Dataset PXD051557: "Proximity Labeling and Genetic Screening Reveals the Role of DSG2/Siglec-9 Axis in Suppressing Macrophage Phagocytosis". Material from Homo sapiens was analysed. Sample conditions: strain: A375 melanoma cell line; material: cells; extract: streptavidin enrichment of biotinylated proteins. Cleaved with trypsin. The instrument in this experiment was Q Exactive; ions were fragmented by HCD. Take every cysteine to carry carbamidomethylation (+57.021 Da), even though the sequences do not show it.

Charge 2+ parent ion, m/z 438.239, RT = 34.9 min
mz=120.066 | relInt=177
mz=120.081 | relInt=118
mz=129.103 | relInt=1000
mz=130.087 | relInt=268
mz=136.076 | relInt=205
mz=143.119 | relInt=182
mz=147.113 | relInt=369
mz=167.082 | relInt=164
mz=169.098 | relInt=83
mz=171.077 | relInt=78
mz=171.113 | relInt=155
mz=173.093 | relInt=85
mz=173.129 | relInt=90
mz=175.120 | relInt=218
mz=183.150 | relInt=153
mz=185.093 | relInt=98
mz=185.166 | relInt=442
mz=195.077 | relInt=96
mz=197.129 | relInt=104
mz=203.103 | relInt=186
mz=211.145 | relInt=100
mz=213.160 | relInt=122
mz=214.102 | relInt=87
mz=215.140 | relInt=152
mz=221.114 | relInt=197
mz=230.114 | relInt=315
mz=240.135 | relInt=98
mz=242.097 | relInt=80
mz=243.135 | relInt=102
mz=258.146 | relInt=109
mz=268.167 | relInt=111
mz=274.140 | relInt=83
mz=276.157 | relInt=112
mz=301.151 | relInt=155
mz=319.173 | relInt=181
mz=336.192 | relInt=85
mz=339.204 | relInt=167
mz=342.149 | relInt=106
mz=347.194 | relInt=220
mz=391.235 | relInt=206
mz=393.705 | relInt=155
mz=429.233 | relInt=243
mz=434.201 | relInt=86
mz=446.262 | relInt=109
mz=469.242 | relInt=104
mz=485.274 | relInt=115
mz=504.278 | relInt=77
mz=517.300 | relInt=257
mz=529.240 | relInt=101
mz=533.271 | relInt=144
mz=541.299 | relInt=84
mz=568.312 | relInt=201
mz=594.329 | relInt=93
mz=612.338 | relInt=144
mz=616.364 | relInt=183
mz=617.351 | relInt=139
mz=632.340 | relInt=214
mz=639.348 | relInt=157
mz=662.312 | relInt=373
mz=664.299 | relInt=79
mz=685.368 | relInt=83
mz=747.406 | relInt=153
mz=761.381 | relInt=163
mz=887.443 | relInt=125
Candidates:
  QMVAVAEK, very high, 99%
Mods: none
Theoretical neutral mass: 874.4582 Da
Bond coverage: 7 of 7
Protein: Thrombospondin-3 (THBS3, P49746)
Location: 38-45
Species: Homo sapiens
Precursor neutral mass: 874.463 Da
Residues the ladder does not order: none
Assigned peaks: 129.103 (y1-H2O); 130.087 (y1-NH3); 147.113 (y1); 242.097 (b2-H2O); 258.146 (y2-H2O); 276.157 (y2); 342.149 (b3-NH3); 347.194 (y3); 429.233 (parent-H2O 2+); 446.262 (y4); 517.300 (y5); 616.364 (y6); 747.406 (y7)